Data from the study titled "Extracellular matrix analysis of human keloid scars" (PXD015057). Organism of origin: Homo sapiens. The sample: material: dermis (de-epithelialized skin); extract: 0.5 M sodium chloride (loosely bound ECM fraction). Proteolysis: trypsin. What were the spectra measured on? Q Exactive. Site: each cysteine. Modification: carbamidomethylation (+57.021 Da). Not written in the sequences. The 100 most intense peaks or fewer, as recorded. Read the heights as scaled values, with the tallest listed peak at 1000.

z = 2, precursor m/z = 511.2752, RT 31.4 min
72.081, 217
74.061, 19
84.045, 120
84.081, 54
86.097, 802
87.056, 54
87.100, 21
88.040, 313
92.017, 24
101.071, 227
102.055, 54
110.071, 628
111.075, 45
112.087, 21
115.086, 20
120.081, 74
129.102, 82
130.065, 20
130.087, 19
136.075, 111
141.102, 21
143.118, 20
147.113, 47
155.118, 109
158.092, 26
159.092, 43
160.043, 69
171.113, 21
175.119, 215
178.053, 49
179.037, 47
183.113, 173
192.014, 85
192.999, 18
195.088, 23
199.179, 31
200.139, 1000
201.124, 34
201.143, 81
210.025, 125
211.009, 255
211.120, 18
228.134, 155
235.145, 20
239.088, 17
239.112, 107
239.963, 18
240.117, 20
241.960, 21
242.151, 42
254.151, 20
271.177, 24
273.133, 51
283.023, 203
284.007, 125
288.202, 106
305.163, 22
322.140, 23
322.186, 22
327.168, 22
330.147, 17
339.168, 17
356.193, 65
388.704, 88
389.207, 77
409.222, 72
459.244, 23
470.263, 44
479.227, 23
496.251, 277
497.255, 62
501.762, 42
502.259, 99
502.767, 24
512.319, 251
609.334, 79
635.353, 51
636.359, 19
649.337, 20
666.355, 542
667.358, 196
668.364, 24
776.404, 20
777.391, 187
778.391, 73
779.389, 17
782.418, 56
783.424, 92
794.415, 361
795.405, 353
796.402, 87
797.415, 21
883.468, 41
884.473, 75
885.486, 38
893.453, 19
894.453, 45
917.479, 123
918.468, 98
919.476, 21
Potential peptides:
  NLQGISSFR [0.99]
Mods: none
Precursor error: +0.6 ppm
Protein: Collagen alpha-2(VI) chain (COL6A2, P12110)
Residues: 121-129
Protein's organism: Homo sapiens
Neutral mass: 1020.536 Da
Residues the ladder does not order: N1-L2
Assignments: imm. Q-NH3 (84.045), imm. L/I (86.097), a1 (87.056), imm. L/I iso1 (87.100), imm. Q (101.071), imm. R-NH3 (112.087), imm. F (120.081), GI-CO internal (143.118), y1-NH3 (158.092), GI internal (171.113), y1 (175.119), IS-H2O internal (183.113), a2 (200.139), IS internal (201.124), a2 iso1 (201.143), b2 (228.134), LQ internal (242.151), y2-NH3 (305.163), SSF internal (322.140), y2 (322.186), b3-NH3 (339.168), b3 (356.193), y7-H2O 2+ (388.704), y7-H2O 2+ iso1 (389.207), y3 (409.222), y4-NH3 (479.227), y4 (496.251), y4 iso1 (497.255), y5 (609.334), y6 (666.355), y6 iso1 (667.358), y6 iso2 (668.364), y7-H2O (776.404), y7-NH3 (777.391), y7-NH3 iso1 (778.391), y7-NH3 iso2 (779.389), y7 (794.415)